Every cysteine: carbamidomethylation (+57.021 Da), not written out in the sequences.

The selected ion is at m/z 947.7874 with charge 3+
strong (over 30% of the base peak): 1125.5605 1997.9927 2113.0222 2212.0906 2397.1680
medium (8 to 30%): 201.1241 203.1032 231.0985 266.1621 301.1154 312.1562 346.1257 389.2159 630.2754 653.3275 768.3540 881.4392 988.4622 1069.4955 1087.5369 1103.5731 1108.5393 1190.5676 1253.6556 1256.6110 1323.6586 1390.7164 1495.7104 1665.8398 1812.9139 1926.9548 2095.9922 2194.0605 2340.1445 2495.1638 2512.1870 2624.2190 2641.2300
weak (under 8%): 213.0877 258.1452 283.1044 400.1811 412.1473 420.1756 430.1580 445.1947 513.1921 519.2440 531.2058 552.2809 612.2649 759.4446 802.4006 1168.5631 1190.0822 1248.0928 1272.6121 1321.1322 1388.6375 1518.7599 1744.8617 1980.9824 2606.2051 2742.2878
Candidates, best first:
* VTEDGQVDANFFQHKPFLDTYNQK [99%]
Molecular formula: C128H185N33O41
Precursor error: -0.1 ppm
Taxon: Streptomyces rimosus
Neutral mass: 2840.340 Da
Annotation: 201.1241 [b2], 203.1032 [int TE-CO], 213.0877 [int TE-H2O], 231.0985 [int TE], 258.1452 [y2-NH3], 266.1621 [int HK], 301.1154 [int DGQ], 312.1562 [b3-H2O], 346.1257 [int TED], 389.2159 [y3], 400.1811 [int DGQV], 430.1580 [int EDGQ], 445.1947 [b4], 552.2809 [y4], 612.2649 [b6-H2O], 630.2754 [b6], 653.3275 [y5], 768.3540 [y6], 881.4392 [y7], 1108.5393 [y9-NH3], 1125.5605 [y9], 1190.0822 [y20-H2O 2+], 1190.5676 [y20-NH3 2+], 1248.0928 [y21-NH3 2+], 1253.6556 [y10], 1256.6110 [y21 2+], 1321.1322 [y22 2+], 1390.7164 [y11], 1665.8398 [y13], 1812.9139 [y14], 1926.9548 [y15], 1980.9824 [y16-NH3], 1997.9927 [y16], 2095.9922 [y17-NH3], 2113.0222 [y17], 2194.0605 [y18-H2O], 2212.0906 [y18], 2340.1445 [y19], 2397.1680 [y20], 2495.1638 [y21-NH3], 2512.1870 [y21], 2624.2190 [y22-NH3], 2641.2300 [y22], 2742.2878 [y23]

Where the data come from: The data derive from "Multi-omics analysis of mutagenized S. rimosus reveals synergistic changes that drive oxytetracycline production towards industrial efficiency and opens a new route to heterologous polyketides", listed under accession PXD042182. The sample originates from Streptomyces rimosus subsp. rimosus. Digestion enzyme: trypsin. The measurements were made on Q Exactive HF. Note that fragments of known charge are reported as if singly charged.